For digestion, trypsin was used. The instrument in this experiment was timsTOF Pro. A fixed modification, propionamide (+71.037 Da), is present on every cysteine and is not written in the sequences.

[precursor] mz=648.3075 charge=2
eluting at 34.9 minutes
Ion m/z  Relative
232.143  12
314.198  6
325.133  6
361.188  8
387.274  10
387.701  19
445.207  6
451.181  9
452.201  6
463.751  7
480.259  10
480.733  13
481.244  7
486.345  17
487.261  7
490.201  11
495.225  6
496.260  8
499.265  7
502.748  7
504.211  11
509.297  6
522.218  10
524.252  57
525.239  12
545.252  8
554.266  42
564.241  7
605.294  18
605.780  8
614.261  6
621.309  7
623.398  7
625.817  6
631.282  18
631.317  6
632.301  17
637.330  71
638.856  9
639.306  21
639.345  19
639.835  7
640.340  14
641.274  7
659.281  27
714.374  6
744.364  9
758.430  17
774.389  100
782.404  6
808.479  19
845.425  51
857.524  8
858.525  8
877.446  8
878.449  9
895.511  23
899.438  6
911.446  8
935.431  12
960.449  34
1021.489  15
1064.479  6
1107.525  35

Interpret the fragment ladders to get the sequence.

The precursor is at m/z 648.3075, its charge is 2+, and its neutral mass is 1294.600 Da.

y ladder, starting at 19.018 for water plus a proton, read from the C-terminus:
y2 232.143: +213.125 = maybe G + R, or N + V; order not shown
y3 361.188: +129.045 = E
y4 524.252: +163.064 = Y
y5 637.330: +113.078 = L/I
y6 774.389: +137.059 = H
y7 845.425: +71.036 = A
y8 960.449: +115.024 = D
y9 1107.525: +147.076 = F
Subtract the last y ion from the whole peptide (MH+): 188.08 = maybe S + T; order not shown

b ions in order from the N-terminus, measured from a proton (1.007):
b ion 451.181: +450.174 = unidentified residues
b ion 522.218: +71.037 = A
b ion 659.281: +137.063 = H
b ion 935.431: +276.150 = maybe L/I + Y; order not shown
b ion 1064.479: +129.048 = E
From the final b ion to the whole peptide (MH+ minus water): 213.12 = maybe G + R, or N + V; order not shown

Reading, N- to C-terminus: (188.08 Da)FDAHLYE(213.125 Da) (unresolved stretches are given as masses). L stands for leucine or isoleucine, which have the same mass.

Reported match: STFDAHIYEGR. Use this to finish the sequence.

ST accounts for the 188.08 gap (calc. 188.080).
GR accounts for the 213.125 gap (calc. 213.123).
Whole peptide: calculated 1294.594 Da, measured 1294.600.

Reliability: almost certain, 99%
Peak labels: 232.143 -> y2; 361.188 -> y3; 524.252 -> y4; 637.330 -> y5; 774.389 -> y6; 387.701 -> y6²⁺; 845.425 -> y7; 960.449 -> y8; 480.733 -> y8²⁺; 1107.525 -> y9; 554.266 -> y9²⁺; 451.181 -> b4; 522.218 -> b5; 659.281 -> b6; 935.431 -> b8; 1064.479 -> b9; 545.252 -> y9-H2O²⁺; 504.211 -> b5-H2O; 641.274 -> b6-H2O; 631.282 -> a6; 639.306 -> precursor-H2O²⁺